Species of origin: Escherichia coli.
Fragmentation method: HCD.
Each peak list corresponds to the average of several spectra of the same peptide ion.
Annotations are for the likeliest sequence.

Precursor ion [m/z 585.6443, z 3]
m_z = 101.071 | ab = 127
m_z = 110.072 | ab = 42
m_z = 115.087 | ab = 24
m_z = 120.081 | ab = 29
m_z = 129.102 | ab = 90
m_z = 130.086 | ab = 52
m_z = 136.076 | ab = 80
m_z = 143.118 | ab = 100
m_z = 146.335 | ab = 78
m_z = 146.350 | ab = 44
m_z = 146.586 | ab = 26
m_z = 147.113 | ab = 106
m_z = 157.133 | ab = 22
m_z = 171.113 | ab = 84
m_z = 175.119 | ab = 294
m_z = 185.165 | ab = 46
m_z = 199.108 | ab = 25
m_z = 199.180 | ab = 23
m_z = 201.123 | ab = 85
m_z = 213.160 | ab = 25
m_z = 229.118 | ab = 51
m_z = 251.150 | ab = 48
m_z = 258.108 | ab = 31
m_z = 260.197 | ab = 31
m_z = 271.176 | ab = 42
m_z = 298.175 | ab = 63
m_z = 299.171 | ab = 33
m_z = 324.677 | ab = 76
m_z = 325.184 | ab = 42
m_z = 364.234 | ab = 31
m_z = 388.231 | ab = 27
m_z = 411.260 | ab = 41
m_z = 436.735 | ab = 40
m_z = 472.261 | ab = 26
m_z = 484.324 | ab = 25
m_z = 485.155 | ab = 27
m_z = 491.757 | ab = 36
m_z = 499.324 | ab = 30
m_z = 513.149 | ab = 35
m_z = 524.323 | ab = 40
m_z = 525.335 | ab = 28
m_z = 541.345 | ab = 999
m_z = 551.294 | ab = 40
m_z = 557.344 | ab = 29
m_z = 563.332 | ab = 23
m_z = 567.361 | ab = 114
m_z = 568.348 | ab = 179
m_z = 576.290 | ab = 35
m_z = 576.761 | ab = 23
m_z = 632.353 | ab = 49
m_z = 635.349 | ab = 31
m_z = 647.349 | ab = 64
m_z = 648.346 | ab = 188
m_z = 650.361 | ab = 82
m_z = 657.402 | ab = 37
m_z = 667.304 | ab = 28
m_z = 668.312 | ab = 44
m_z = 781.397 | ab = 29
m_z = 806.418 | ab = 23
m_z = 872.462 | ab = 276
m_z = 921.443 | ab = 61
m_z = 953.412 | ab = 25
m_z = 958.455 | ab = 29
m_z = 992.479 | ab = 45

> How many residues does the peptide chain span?
Residues: 16.

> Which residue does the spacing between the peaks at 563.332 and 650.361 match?
Observed difference: 87.029. Matching residue: serine (S). Residue mass: 87.032.

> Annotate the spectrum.
101.071  imm(Q)
110.072  imm(H)
136.076  imm(Y)
175.119  y1
251.150  b2
324.677  y5++
325.184  y5++ 13C
364.234  b3
388.231  y3
551.294  y4
563.332  b5
632.353  b6-H2O
648.346  y5
650.361  b6
806.418  y7
921.443  y8
992.479  y9

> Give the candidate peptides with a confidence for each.
LHLAQSLAN(deam)GTPYVNR (confidence 99%)

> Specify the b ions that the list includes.
b2, b3, b5 and b6.

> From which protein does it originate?
HTH-type transcriptional regulator HexR (hexR, P46118), residues 68 to 83.

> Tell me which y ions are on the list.
y1, y3, y4, y5, y7, y8 and y9.

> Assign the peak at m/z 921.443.
It is y8 at m/z 921.443: the last 8 residues (NGTPYVNR), charge 1+.